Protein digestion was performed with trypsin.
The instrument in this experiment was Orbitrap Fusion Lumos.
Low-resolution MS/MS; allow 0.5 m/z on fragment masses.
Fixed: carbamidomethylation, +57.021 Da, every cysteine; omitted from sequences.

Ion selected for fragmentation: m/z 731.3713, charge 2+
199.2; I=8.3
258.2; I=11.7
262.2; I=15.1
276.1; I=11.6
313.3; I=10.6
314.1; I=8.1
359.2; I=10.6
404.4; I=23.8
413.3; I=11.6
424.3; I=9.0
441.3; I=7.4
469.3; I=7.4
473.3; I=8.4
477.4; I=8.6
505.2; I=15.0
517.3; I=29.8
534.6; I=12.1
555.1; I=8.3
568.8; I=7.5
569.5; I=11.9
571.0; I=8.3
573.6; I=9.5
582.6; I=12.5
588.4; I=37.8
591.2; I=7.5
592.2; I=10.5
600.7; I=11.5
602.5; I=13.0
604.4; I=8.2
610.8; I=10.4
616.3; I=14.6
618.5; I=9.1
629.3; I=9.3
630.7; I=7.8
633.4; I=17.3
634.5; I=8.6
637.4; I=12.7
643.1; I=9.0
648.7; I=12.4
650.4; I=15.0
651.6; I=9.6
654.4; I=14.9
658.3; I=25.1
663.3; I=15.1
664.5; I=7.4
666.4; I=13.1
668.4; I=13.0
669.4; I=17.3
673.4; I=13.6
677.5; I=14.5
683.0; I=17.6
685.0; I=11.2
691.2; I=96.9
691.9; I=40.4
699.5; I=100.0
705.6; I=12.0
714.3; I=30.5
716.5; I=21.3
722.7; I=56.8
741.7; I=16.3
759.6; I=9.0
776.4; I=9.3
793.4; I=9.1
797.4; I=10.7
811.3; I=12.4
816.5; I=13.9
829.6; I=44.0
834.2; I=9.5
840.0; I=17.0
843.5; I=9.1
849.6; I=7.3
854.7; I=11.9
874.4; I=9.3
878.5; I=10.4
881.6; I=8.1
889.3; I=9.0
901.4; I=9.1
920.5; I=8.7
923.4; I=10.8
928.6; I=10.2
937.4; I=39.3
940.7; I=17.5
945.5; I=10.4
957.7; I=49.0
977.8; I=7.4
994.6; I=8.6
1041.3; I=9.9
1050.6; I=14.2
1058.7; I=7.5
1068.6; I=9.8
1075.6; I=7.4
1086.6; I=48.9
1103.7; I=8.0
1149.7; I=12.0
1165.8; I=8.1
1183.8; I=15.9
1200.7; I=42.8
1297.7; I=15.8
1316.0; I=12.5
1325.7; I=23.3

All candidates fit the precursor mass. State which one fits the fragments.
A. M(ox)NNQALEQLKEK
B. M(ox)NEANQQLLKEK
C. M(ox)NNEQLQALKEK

(C)
Ion matches (b and y): 11 for A, 11 for B and 19 for C.

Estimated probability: 0.99
Explained peaks:
- y6-17, 699.5
- parent-18^2, 722.7
- y8, 957.7
- y9, 1086.6
- y7, 829.6
- y10, 1200.7
- y5, 588.4
- y4, 517.3
- y3, 404.4
- y6, 716.5
- y8-17, 940.7
- b5, 633.4
- b11-18, 1297.7
- b2, 262.2
- b4, 505.2
- b5-17, 616.3
- y2, 276.1
- b3-17, 359.2
- b8, 945.5
- y9-18, 1068.6
- b7, 874.4
- b5+i, 634.5
- b9, 1058.7